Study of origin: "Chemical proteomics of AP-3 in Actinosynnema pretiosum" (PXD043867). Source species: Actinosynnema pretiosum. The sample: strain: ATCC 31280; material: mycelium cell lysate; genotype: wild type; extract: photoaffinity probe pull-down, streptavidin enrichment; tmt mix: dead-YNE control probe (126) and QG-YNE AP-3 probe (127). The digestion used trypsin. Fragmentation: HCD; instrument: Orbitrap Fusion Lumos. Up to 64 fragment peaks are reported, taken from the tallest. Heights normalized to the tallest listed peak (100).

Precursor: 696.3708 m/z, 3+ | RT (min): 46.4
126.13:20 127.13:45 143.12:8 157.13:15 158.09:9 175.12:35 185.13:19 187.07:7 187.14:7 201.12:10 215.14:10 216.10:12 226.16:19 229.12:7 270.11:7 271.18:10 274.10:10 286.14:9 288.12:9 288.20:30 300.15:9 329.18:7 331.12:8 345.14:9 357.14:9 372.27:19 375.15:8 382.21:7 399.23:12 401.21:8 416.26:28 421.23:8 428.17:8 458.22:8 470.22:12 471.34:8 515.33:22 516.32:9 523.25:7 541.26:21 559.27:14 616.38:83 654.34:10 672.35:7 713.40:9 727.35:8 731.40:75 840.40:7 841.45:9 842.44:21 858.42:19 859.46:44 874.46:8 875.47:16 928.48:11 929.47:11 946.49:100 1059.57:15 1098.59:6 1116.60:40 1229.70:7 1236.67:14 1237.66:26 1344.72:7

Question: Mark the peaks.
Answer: 175.12 y1 +R; 288.20 y2 +L; 416.26 y3 +Q; 515.33 y4 +V; 616.38 y5 +T; 731.40 y6 +D; 859.46 y7 +Q; 946.49 y8 +S; 1059.57 y9 +L; 1116.60 y10 +G; 1344.72 y12 +DL; 185.13 b2 +IA; 329.18 b4 +SG; 458.22 b5 +E; 559.27 b6 +T; 672.35 b7 +L; 858.42 b9 +AD; 158.09 y1-NH3; 271.18 y2-NH3; 399.23 y3-NH3; 713.40 y6-H2O; 841.45 y7-H2O; 842.44 y7-NH3; 421.23 y7-H2O 2+; 928.48 y8-H2O; 929.47 y8-NH3; 1098.59 y10-H2O; 541.26 b6-H2O; 654.34 b7-H2O; 840.40 b9-H2O; 157.13 a2; 187.07 GE internal; 187.14 TL-CO internal; 201.12 LS internal; 215.14 TL internal; 216.10 SQ internal; 229.12 DL internal; 270.11 GET-H2O internal; 274.10 SGE internal; 286.14 DLG internal; 288.12 GET internal; 300.15 LAD internal; 331.12 SQD internal; 345.14 QDT internal; 375.15 SGET internal

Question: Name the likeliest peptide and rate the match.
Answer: IASGETLADLGLSQDTVQLR [confident]

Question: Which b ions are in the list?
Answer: b2, b4, b5, b6, b7 and b9.

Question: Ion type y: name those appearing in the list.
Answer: y1, y2, y3, y4, y5, y6, y7, y8, y9, y10 and y12.

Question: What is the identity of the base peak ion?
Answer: m/z 946.49: y8, the last 8 residues (SQDTVQLR), charge 1+.